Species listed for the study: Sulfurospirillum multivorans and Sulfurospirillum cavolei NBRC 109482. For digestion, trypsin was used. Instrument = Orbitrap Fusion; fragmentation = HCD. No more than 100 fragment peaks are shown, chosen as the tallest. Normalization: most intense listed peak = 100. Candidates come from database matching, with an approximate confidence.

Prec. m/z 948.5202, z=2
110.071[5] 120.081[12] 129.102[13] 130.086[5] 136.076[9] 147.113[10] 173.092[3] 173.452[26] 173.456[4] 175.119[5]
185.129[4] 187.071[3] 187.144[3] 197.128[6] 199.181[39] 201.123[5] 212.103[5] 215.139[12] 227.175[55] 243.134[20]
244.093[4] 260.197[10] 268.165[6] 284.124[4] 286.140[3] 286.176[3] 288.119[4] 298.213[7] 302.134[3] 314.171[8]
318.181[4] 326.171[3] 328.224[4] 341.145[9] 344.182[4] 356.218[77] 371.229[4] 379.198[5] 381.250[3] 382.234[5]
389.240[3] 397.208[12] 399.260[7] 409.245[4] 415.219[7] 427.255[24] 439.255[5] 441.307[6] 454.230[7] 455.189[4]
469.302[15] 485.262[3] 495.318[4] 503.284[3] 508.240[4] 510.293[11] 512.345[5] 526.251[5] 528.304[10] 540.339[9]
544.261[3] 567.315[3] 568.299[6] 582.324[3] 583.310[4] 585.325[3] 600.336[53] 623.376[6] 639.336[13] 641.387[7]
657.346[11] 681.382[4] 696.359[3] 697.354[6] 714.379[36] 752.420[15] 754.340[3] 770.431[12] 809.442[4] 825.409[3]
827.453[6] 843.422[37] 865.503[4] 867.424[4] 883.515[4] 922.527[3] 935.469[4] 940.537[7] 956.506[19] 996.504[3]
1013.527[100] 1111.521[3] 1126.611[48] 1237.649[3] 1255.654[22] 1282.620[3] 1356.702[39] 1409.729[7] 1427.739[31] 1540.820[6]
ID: LLEIATELGIENPNELK
Match probability: 0.99
Modifications: none; Chemical formula: C84H142N20O29; Calculated monoisotopic mass: 1895.0252 Da; Precursor mass error: +0.4 ppm; Matched intensity: 78%; Backbone bonds with an ion: 15 of 16; Source protein: Transcription termination factor Rho (rho, A0AA86AJW6); Protein's organism: Sulfurospirillum multivorans; Residues the ladder does not order: none
Fragment annotation: 1013.527 (y9); 356.218 (b3); 227.175 (b2); 600.336 (y5); 1126.611 (y10); 199.181 (a2); 1356.702 (y12); 843.422 (y7); 714.379 (y6); 1427.739 (y13); 427.255 (internal LEIA); 1255.654 (y11); 243.134 (internal LE); 956.506 (y8); 469.302 (b4); 752.420 (b7-H2O); 129.102 (y1-H2O); 215.139 (internal LE-CO); 770.431 (b7); 147.113 (y1); 260.197 (y2); 540.339 (b5); 341.145 (internal ENP); 314.171 (internal EIA); 1409.729 (y13-H2O); 415.219 (internal EIAT); 454.230 (internal IENP); 940.537 (b9); 641.387 (b6); 623.376 (b6-H2O); 441.307 (a4); 1540.820 (y14); 268.165 (internal IAT-H2O); 697.354 (y6-NH3); 512.345 (a5); 212.103 (internal NP); 130.086 (y1-NH3); 284.124 (internal ATE-H2O); 328.224 (a3); 244.093 (internal EN); 371.229 (y3-H2O); 455.189 (internal ENPN); 883.515 (b8); 344.182 (internal TEL); 185.129 (internal IA); 865.503 (b8-H2O); 583.310 (y5-NH3); 389.240 (y3); 922.527 (b9-H2O); 503.284 (y4); 1237.649 (y11-H2O); 582.324 (y5-H2O); 825.409 (y7-H2O); 326.171 (internal TEL-H2O); 996.504 (y9-NH3); 302.134 (internal ATE); 173.092 (internal AT); 286.176 (internal IAT)